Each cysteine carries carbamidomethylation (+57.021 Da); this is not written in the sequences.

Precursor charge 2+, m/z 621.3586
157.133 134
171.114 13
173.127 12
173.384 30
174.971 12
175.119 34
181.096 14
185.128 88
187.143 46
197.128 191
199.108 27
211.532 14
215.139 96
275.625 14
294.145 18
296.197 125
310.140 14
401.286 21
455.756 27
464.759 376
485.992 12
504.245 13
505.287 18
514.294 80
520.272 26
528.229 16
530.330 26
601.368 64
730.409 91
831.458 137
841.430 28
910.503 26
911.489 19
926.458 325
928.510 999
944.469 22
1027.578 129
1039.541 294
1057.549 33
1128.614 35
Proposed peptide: ITVPTEAEILR - 99%
Mods: none
Molecular formula: C55H96N14O18
Theoretical neutral mass: 1240.7027 Da
Mass error: -0.0 ppm
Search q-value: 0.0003
Species: Ferrimicrobium acidiphilum
Neutral mass: 1240.703 Da
Specificity: one end was not made by the enzyme
Ion assignments:
157.133 134 none
171.114 13 int(PT-28)
173.127 12 none
173.384 30 none
174.971 12 none
175.119 34 y1
181.096 14 int(PT-18)
185.128 88 none
187.143 46 a2
197.128 191 b2-18
199.108 27 int(PT)
211.532 14 none
215.139 96 b2
275.625 14 none
294.145 18 none
296.197 125 b3-18
310.140 14 none
401.286 21 y3
455.756 27 y8-18^2
464.759 376 y8^2
485.992 12 none
504.245 13 none
505.287 18 y9-18^2
514.294 80 y9^2
520.272 26 none
528.229 16 int(PTEAE)
530.330 26 y4
601.368 64 y5
730.409 91 y6
831.458 137 y7
841.430 28 b8
910.503 26 y8-18
911.489 19 y8-17
926.458 325 none
928.510 999 y8
944.469 22 none
1027.578 129 y9
1039.541 294 none
1057.549 33 none
1128.614 35 none

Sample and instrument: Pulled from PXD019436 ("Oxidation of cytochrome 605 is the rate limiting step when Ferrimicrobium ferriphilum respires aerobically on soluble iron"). Material from Ferrimicrobium acidiphilum DSM 19497 was analysed. Sample conditions: strain: DSM 19497; material: cells. Enzyme: trypsin. Fragmentation: HCD; instrument: Orbitrap Fusion.